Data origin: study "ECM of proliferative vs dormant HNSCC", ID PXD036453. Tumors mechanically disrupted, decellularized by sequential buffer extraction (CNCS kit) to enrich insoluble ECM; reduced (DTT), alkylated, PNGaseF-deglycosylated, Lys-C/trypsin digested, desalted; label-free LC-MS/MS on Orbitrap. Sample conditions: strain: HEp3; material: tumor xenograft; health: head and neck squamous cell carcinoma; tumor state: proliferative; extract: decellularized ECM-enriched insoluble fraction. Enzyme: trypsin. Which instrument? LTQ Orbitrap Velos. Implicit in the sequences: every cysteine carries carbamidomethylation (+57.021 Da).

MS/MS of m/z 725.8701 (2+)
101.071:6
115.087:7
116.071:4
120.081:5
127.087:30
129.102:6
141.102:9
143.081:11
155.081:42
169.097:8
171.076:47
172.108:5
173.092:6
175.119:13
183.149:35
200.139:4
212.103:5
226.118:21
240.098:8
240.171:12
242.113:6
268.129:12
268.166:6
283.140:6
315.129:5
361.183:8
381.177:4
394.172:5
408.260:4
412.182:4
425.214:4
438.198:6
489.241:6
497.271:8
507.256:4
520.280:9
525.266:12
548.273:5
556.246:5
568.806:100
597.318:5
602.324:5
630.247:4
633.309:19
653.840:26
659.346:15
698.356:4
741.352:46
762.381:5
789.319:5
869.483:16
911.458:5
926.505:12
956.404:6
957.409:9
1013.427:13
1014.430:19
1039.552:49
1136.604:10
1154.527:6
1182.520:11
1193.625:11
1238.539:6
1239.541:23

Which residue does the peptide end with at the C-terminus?
R = arginine.

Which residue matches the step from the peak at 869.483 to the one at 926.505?
The difference is 57.022, which corresponds to glycine (G), residue mass 57.021.

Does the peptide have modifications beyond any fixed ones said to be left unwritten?
Yep: oxidation on P3 and oxidation on P6.

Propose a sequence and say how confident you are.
{"GSP[Oxidation]GPP[Oxidation]GPIGLQGER": "90%"}

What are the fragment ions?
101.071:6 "imm Q"
115.087:7 "n/a"
116.071:4 "n/a"
120.081:5 "n/a"
127.087:30 "n/a"
129.102:6 "n/a"
141.102:9 "n/a"
143.081:11 "n/a"
155.081:42 "n/a"
169.097:8 "n/a"
171.076:47 "n/a"
172.108:5 "n/a"
173.092:6 "n/a"
175.119:13 "y1"
183.149:35 "n/a"
200.139:4 "n/a"
212.103:5 "n/a"
226.118:21 "n/a"
240.098:8 "b3-H2O"
240.171:12 "n/a"
242.113:6 "n/a"
268.129:12 "int(P[Oxidation]GP)"
268.166:6 "int(GPI)"
283.140:6 "n/a"
315.129:5 "b4"
361.183:8 "y3"
381.177:4 "int(P[Oxidation]GPP[Oxidation])"
394.172:5 "b5-H2O"
408.260:4 "n/a"
412.182:4 "b5"
425.214:4 "n/a"
438.198:6 "int(P[Oxidation]GPP[Oxidation]G)"
489.241:6 "y4"
497.271:8 "n/a"
507.256:4 "n/a"
520.280:9 "y10^2"
525.266:12 "n/a"
548.273:5 "n/a"
556.246:5 "n/a"
568.806:100 "y11^2"
597.318:5 "y12^2"
602.324:5 "y5"
630.247:4 "n/a"
633.309:19 "n/a"
653.840:26 "y13^2"
659.346:15 "y6"
698.356:4 "n/a"
741.352:46 "n/a"
762.381:5 "n/a"
789.319:5 "n/a"
869.483:16 "y8"
911.458:5 "n/a"
926.505:12 "y9"
956.404:6 "n/a"
957.409:9 "n/a"
1013.427:13 "n/a"
1014.430:19 "n/a"
1039.552:49 "y10"
1136.604:10 "y11"
1154.527:6 "n/a"
1182.520:11 "n/a"
1193.625:11 "y12"
1238.539:6 "n/a"
1239.541:23 "n/a"

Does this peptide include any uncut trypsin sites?
Count: 0.

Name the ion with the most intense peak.
m/z 568.806 is labelled y11^2, which refers to the last 11 residues (PPGPIGLQGER), charge 2+.

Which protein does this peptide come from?
Collagen alpha-1(XVI) chain (Col16a1, Q8BLX7, Mus musculus), residues 1036 to 1050.